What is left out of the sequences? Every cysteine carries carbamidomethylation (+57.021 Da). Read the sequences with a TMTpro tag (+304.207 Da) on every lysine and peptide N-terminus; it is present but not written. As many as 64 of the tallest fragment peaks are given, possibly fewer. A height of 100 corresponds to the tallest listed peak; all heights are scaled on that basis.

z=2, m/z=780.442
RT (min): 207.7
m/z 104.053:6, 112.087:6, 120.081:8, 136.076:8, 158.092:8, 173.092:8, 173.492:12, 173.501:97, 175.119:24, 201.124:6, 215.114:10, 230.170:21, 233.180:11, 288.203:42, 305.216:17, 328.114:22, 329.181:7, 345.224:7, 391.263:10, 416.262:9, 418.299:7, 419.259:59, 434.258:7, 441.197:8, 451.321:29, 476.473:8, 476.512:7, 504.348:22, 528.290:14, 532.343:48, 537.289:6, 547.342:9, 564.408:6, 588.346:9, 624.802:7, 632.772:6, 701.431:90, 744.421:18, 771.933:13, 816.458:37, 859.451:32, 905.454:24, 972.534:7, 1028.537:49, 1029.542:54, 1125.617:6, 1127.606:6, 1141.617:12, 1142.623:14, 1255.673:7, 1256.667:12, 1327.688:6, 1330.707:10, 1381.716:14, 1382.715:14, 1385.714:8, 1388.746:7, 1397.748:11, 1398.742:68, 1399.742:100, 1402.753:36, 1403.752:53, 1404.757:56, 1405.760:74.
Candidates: {"NLPDDITAALGR": 0.99}
Modifications: only the fixed ones
Share of listed intensity explained: 41%
Cleavages seen: 8 of 11
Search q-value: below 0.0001
Source protein: Mixed lineage kinase domain-like protein (Mlkl, Q9D2Y4)
Residues: 52-63
Taxon: Mus musculus
Observed mass: 1558.869 Da
Stretches of unproven order: P3-D4, T7-A8, L10-G11
Annotated peaks: 175.119 y1 | 345.224 y3 | 416.262 y4 | 588.346 y6 | 701.431 y7 | 816.458 y8 | 1028.537 y10 | 1141.617 y11 | 419.259 b1 | 532.343 b2 | 744.421 b4 | 859.451 b5 | 972.534 b6 | 158.092 y1-17 | 215.114 y2-17 | 391.263 a1 | 504.348 a2 | 771.933 p-17^2+ | 328.114 internal PDD | 441.197 internal LPDD | 112.087 imm. R-17 | 305.216 intact tag | 1029.542 y10 iso1 | 1142.623 y11 iso1

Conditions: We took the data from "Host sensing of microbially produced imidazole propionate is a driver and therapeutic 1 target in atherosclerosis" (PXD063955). The biological source of the sample is Mus musculus. Digestion of the proteins employed trypsin. Spectra were recorded on Orbitrap Fusion using HCD fragmentation.